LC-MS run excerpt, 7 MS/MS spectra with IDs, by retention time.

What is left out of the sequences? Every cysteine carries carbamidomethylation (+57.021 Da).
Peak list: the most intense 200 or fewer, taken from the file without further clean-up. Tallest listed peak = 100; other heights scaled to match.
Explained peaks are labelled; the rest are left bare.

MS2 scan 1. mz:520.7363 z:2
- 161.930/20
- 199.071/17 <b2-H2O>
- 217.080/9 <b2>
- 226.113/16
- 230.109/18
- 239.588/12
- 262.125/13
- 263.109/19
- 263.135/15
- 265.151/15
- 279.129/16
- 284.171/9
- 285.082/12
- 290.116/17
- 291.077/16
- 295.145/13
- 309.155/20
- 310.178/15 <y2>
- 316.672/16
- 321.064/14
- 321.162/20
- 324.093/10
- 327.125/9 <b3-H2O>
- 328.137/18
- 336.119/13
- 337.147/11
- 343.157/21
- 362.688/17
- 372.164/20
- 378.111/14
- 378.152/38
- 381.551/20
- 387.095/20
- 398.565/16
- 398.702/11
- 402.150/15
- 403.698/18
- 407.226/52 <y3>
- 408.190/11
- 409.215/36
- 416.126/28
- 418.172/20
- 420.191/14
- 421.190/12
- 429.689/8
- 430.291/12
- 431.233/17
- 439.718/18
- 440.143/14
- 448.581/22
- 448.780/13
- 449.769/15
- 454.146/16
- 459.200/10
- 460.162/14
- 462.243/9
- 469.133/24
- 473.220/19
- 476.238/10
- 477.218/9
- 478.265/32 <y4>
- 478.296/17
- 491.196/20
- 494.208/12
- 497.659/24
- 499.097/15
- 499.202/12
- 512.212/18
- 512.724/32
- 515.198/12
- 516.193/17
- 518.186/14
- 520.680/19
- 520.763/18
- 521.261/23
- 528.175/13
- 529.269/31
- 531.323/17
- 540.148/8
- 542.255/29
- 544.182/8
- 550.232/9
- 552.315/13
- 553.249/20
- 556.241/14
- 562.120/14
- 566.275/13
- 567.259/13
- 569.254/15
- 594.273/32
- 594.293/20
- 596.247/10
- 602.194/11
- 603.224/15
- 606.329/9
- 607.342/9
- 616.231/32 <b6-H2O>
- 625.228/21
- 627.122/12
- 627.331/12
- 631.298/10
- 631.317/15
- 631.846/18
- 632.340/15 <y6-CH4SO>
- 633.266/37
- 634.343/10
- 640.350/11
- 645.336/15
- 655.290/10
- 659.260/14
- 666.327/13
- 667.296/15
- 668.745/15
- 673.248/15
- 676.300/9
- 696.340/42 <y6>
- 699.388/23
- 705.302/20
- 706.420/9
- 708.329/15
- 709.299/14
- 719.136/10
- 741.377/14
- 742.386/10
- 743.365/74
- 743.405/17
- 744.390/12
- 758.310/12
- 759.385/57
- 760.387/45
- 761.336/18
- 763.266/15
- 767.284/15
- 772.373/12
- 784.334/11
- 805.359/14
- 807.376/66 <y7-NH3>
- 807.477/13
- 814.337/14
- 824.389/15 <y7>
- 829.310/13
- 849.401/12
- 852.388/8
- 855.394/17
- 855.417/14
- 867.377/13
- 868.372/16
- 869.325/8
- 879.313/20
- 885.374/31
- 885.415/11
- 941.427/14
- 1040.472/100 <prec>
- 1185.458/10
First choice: DTQM[Oxidation]AAPYK (90%)

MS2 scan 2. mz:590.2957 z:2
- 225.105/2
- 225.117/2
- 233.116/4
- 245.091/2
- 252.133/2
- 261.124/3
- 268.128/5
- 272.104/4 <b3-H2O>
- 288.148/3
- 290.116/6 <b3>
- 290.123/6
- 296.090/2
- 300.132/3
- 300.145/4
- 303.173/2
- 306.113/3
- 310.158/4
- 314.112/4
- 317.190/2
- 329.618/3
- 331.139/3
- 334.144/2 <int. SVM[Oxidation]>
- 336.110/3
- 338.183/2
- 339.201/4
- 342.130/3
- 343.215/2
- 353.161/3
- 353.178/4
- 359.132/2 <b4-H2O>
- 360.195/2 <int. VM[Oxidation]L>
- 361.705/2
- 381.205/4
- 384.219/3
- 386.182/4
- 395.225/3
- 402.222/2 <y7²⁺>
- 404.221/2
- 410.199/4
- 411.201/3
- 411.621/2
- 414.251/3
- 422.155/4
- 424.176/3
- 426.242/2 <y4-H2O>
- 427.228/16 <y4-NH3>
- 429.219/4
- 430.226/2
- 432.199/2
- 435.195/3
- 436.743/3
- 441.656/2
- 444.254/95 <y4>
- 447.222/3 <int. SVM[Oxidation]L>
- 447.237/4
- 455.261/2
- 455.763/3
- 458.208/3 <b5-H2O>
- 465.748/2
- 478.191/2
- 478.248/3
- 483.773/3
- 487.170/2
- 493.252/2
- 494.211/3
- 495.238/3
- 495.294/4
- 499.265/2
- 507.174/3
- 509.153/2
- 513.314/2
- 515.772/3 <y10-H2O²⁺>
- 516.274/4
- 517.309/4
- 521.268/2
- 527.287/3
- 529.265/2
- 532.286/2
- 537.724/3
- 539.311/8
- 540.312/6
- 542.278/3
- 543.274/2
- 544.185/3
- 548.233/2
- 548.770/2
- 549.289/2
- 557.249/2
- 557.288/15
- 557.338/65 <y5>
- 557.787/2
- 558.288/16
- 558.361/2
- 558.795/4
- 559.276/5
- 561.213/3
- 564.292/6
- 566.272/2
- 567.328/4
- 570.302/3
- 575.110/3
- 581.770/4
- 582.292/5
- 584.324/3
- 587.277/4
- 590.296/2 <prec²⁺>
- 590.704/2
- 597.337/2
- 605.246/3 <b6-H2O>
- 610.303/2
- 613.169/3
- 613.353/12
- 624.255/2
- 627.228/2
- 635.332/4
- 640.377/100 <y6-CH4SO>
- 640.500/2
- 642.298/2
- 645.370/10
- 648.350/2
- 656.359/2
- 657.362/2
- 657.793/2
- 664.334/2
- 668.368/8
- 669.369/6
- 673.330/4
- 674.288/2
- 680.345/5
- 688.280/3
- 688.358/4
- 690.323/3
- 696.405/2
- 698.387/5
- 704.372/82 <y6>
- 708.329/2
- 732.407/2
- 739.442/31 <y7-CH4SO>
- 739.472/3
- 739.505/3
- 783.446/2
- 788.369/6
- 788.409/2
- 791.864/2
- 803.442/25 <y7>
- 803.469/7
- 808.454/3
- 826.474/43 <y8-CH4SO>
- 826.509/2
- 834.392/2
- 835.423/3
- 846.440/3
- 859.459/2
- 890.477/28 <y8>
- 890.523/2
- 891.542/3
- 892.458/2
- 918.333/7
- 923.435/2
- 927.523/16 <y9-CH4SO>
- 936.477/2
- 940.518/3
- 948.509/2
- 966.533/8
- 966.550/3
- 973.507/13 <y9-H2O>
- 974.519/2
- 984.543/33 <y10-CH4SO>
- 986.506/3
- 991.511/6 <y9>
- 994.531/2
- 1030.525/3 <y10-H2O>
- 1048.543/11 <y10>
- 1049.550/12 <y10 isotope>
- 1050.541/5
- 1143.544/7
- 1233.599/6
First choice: MGTSVM[Oxidation]LPTAR (99%)

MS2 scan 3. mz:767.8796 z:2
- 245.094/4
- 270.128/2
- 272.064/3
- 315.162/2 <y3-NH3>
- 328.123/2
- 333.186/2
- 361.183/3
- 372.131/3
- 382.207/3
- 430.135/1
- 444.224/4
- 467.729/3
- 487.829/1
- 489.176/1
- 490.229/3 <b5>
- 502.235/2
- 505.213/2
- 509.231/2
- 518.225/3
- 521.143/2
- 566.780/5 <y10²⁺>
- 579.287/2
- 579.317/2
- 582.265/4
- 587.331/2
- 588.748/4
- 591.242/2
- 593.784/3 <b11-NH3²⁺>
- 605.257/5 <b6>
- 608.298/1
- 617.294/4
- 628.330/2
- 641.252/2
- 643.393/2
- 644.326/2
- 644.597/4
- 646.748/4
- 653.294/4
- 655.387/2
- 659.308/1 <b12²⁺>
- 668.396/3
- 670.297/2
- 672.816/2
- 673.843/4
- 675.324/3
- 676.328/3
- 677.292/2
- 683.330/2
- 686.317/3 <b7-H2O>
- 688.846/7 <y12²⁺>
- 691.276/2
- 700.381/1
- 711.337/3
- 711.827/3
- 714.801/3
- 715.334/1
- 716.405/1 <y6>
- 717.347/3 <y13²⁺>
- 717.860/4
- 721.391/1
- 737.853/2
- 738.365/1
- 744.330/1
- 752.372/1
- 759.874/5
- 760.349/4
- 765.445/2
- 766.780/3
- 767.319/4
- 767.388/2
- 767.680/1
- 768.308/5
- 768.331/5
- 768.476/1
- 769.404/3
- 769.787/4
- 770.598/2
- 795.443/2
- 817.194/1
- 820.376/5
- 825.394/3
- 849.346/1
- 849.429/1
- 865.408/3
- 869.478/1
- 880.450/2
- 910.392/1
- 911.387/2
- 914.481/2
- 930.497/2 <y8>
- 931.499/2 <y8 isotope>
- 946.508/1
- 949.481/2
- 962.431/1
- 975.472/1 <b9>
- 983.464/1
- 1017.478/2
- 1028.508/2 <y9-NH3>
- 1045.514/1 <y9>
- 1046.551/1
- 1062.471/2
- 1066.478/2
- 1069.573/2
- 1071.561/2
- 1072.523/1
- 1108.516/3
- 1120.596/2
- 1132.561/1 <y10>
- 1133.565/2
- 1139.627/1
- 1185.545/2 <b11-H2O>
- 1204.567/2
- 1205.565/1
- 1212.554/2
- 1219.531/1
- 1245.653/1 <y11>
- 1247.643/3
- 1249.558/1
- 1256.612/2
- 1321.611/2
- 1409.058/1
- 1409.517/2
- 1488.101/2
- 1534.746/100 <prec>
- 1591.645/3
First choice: TGMLSDVDRLDNAK (90%)

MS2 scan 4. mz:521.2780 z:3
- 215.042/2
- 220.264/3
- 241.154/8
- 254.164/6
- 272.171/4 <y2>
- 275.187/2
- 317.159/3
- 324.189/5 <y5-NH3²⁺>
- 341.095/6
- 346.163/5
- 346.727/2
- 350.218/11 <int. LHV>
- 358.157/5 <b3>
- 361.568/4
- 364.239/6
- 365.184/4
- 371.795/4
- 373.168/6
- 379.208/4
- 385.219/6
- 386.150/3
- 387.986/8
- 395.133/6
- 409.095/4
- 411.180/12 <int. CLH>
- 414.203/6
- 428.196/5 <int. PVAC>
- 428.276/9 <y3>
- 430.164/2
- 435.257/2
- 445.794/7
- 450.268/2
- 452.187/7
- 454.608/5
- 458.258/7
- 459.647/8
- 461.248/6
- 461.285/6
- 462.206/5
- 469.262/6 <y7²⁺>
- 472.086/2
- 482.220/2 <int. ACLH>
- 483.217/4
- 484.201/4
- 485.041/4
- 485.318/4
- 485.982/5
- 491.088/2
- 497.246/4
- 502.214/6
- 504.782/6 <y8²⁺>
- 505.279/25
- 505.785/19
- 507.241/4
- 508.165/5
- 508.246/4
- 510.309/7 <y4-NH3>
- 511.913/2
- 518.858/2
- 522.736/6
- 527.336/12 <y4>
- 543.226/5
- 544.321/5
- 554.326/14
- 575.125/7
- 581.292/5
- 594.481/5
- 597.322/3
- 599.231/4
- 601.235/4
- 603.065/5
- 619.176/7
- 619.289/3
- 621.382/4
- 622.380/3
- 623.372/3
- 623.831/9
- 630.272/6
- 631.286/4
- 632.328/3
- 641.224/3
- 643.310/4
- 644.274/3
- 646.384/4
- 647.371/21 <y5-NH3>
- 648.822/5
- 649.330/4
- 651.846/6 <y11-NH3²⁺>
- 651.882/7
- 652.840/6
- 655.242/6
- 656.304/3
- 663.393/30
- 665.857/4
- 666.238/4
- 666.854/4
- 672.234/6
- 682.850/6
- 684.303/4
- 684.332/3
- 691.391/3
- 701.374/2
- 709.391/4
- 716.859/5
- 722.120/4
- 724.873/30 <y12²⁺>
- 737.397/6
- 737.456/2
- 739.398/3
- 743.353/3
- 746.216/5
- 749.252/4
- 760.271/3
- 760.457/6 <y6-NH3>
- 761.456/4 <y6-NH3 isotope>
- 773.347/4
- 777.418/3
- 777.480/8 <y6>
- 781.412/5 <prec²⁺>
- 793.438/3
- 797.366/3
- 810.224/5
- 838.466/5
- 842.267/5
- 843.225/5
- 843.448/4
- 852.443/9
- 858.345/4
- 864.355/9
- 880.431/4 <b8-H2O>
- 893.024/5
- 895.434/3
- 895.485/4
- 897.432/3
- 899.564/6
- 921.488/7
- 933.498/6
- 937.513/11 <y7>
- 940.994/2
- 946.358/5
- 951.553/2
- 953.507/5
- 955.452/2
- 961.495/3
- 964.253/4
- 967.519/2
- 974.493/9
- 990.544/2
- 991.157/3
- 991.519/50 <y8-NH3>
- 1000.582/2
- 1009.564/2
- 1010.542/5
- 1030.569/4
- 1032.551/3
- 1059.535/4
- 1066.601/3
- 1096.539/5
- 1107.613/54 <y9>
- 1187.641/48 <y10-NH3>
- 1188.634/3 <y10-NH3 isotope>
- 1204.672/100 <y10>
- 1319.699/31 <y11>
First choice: LEDPVACLHVRPR (99%)

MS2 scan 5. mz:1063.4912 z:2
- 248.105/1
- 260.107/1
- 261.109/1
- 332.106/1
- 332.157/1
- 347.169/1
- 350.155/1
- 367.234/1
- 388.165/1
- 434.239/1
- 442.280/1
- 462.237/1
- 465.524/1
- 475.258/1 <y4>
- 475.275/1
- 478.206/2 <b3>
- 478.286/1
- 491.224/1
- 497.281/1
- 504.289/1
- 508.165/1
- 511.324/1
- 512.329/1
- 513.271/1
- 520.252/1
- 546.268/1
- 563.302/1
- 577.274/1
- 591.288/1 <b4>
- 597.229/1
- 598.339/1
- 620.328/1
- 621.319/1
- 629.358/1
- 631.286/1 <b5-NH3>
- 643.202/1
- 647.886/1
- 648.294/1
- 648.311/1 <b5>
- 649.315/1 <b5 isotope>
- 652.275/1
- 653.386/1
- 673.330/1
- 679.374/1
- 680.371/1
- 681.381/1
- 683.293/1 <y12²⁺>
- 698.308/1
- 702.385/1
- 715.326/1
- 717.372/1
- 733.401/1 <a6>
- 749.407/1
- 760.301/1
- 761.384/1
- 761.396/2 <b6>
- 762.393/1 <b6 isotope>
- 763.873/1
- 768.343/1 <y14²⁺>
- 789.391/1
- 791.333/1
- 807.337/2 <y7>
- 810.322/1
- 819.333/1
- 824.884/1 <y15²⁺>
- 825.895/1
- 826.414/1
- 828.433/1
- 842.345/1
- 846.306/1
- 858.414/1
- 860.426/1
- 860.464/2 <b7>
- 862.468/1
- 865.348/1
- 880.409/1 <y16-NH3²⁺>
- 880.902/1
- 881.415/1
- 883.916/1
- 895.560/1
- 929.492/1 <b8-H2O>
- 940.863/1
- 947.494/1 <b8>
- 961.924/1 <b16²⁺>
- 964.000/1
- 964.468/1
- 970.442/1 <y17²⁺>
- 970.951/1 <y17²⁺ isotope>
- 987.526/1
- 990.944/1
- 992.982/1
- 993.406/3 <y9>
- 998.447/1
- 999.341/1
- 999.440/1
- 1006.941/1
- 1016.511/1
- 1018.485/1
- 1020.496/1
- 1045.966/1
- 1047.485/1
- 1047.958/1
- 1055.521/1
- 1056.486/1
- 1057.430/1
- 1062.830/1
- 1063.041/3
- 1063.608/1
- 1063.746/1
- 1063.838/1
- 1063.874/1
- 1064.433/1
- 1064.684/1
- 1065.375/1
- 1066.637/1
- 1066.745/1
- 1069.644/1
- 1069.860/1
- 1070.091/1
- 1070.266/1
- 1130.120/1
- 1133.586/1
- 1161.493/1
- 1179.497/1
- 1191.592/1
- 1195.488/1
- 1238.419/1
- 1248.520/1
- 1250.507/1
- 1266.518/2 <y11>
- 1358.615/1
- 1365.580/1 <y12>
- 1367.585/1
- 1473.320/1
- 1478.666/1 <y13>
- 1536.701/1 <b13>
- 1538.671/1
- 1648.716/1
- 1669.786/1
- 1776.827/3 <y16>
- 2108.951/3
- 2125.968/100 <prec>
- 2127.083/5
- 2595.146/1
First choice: WYQIGIVSWGEGCDRDGK (90%)

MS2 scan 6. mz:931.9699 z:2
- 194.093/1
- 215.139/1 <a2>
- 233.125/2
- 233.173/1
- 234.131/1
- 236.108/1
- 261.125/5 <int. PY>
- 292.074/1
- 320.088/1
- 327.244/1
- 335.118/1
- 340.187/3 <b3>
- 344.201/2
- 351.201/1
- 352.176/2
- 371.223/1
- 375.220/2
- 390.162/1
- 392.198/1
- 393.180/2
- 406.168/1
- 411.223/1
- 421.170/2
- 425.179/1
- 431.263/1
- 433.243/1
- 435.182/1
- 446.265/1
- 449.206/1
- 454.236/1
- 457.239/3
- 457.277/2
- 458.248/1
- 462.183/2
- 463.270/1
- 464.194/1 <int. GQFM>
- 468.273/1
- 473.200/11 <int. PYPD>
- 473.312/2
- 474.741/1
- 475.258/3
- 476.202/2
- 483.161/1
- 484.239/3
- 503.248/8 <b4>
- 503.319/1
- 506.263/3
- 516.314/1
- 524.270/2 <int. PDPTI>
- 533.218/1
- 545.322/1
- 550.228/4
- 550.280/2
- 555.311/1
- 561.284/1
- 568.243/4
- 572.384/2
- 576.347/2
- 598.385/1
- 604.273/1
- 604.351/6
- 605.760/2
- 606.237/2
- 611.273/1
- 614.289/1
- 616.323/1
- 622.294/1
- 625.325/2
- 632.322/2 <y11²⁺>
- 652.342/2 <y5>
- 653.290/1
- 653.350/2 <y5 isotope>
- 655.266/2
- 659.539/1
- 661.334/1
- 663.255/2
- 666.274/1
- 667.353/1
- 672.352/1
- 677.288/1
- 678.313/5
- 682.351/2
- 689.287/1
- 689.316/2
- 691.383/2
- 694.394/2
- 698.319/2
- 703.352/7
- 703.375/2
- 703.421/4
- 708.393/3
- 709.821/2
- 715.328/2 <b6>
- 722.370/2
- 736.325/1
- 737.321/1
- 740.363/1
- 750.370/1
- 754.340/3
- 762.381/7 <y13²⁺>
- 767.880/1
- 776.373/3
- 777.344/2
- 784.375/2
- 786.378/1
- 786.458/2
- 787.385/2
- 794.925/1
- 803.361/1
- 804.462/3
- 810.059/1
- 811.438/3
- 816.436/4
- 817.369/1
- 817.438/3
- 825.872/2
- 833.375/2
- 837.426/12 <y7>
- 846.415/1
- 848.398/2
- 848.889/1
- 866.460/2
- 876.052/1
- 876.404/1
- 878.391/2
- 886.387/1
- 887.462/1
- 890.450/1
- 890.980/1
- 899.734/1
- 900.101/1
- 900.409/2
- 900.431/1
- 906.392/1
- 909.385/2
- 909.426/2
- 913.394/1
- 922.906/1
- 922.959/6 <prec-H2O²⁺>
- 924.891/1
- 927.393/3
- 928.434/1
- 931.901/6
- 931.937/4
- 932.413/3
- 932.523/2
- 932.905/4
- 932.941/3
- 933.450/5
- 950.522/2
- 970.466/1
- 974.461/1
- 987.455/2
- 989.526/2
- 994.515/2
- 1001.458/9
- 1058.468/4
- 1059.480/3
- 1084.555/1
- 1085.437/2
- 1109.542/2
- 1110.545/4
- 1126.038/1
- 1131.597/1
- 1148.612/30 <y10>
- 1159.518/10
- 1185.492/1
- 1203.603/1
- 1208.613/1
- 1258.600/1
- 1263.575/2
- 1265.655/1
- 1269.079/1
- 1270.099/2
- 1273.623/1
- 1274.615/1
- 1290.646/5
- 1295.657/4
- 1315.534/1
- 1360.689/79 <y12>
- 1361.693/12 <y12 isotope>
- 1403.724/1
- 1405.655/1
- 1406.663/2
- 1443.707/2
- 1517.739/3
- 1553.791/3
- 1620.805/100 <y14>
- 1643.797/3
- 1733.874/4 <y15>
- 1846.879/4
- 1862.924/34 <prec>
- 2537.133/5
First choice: ELPYPDPTIGQFMVQK (99%)
Likely also present: AVCMLSNTTAIAEAWAR, 2+, precursor 932.95. Ions: 462.183 -> b4; 703.352 -> y6; 816.436 -> y7; 1203.603 -> y11; 1290.646 -> y12; 1403.724 -> y13

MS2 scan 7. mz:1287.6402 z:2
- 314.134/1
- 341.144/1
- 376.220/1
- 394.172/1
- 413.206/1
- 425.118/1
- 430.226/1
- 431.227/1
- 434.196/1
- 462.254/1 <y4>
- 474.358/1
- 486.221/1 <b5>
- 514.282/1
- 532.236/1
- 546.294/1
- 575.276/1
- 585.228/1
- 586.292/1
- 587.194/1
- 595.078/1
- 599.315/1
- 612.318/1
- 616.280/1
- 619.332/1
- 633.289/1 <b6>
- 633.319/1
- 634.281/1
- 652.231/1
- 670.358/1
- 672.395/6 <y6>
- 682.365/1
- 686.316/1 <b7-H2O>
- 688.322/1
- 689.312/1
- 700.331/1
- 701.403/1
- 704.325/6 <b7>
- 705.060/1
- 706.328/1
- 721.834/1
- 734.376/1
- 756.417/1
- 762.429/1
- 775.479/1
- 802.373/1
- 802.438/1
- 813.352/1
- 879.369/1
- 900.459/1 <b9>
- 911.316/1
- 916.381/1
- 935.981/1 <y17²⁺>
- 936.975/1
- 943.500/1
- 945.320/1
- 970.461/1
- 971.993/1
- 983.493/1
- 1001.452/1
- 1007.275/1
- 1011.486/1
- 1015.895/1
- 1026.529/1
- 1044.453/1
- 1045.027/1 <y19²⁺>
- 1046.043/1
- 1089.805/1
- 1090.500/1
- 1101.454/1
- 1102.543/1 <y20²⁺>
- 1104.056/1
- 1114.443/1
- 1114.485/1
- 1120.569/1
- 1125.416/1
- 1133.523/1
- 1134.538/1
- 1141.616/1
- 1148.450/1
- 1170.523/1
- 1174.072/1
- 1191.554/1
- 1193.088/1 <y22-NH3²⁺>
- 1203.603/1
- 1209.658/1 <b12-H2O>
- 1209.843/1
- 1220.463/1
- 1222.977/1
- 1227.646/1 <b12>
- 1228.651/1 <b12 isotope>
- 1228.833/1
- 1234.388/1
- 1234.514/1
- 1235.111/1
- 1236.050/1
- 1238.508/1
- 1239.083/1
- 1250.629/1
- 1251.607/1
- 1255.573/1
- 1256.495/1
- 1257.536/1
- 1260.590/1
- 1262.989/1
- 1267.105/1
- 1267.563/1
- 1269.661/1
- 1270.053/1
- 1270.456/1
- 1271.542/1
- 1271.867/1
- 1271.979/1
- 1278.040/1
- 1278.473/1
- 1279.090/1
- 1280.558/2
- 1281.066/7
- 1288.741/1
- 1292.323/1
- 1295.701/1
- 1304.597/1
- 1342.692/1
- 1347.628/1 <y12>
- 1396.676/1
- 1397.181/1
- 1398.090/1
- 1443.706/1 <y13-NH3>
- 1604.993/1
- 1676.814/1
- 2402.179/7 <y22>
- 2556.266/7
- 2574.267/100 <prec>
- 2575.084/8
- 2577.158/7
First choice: ATPTDFAPVITLNSCQGEPLSDIK (90%)

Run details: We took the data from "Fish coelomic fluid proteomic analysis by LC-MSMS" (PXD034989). The protein sample was treated with trypsin for digestion. MS/MS acquired on timsTOF Pro.